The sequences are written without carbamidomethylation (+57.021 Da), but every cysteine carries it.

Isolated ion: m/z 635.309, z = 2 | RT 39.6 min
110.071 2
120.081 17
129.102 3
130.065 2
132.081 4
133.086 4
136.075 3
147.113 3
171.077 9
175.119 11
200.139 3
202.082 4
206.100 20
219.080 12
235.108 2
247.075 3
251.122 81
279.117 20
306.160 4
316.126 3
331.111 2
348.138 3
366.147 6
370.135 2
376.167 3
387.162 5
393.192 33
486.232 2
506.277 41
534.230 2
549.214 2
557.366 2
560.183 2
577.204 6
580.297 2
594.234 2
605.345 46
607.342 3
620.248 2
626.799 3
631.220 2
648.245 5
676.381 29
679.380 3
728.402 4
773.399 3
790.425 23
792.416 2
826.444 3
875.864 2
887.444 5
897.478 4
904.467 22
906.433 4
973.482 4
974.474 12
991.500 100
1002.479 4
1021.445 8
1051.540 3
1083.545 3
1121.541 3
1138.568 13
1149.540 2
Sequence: MFSNNAVISMR
Assignment confidence: 0.99
Species: Homo sapiens
Observed mass: 1268.603 Da
Order not shown by the fragments: none
Peaks accounted for: 175.119 = y1 +R, 306.160 = y2 +M, 393.192 = y3 +S, 506.277 = y4 +I, 605.345 = y5 +V, 676.381 = y6 +A, 790.425 = y7 +N, 904.467 = y8 +N, 991.500 = y9 +S, 1138.568 = y10 +F, 279.117 = b2 +MF, 366.147 = b3 +S, 594.234 = b5 +NN, 376.167 = y3-NH3, 773.399 = y7-NH3, 887.444 = y8-NH3, 973.482 = y9-H2O, 974.474 = y9-NH3, 1121.541 = y10-NH3, 348.138 = b3-H2O, 577.204 = b5-NH3, 648.245 = b6-NH3, 251.122 = a2, 626.799 = prec-NH3++, 202.082 = SN internal, 219.080 = SM internal, 235.108 = FS internal, 316.126 = SNN internal, 387.162 = SNNA internal, 120.081 = Imm-F

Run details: Species of origin: Homo sapiens. Fragmentation was done with HCD.